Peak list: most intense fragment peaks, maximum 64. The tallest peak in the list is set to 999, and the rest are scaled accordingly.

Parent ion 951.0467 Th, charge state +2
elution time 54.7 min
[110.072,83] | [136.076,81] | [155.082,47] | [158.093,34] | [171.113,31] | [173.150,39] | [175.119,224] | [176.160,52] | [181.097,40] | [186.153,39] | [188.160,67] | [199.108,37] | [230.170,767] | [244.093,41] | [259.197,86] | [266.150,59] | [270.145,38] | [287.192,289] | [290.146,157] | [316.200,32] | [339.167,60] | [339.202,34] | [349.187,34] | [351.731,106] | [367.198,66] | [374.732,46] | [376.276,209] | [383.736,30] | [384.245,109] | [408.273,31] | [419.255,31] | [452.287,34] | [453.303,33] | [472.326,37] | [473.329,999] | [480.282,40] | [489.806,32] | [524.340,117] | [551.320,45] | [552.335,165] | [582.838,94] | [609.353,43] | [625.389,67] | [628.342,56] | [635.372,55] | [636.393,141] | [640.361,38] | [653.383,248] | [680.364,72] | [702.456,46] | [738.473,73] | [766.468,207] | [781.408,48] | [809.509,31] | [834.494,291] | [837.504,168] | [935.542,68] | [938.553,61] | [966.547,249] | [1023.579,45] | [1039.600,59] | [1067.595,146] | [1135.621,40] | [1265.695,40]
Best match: [TMT6plex]-GPPATLAETPTYPK[TMT6plex]
Chance of being right: 99%
PTMs: a TMT 6/10/11-plex tag on the N-terminus and a TMT 6/10/11-plex tag on K14
Theoretical neutral mass: 1900.0712 Da
Precursor mass error: +4.0 ppm
Explained intensity: 75%
Cleavages seen: 11 of 13
From protein: Nascent polypeptide-associated complex subunit alpha, muscle-specific form (Naca, P70670)
Taxon: Mus musculus
Stretches of unproven order: P3-A4, P10-T11
Annotation: immonium Y (136.076) | internal-TP-CO (171.113) | internal-TP-H2O (181.097) | internal-TP (199.108) | intact tag (230.170) | a1 (259.197) | internal-PPA (266.150) | internal-PAT (270.145) | b1 (287.192) | internal-PPAT (367.198) | y1 (376.276) | b2 (384.245) | a3 (453.303) | y2 (473.329) | internal-PPATL (480.282) | a4 (524.340) | internal-PPATLA (551.320) | b4 (552.335) | a5 (625.389) | b5-H2O (635.372) | y3 (636.393) | b5 (653.383) | a6 (738.473) | b6 (766.468) | a7 (809.509) | y5 (834.494) | b7 (837.504) | y6 (935.542) | a8 (938.553) | b8 (966.547) | a9 (1039.600) | b9 (1067.595) | y8 (1135.621) | b11 (1265.695)

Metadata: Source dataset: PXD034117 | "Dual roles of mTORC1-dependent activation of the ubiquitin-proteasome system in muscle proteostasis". Taxon: Mus musculus. Experimental condition: material: skeletal muscle. The proteins were cleaved with trypsin. The mass spectrometer used for acquisition was Q Exactive HF.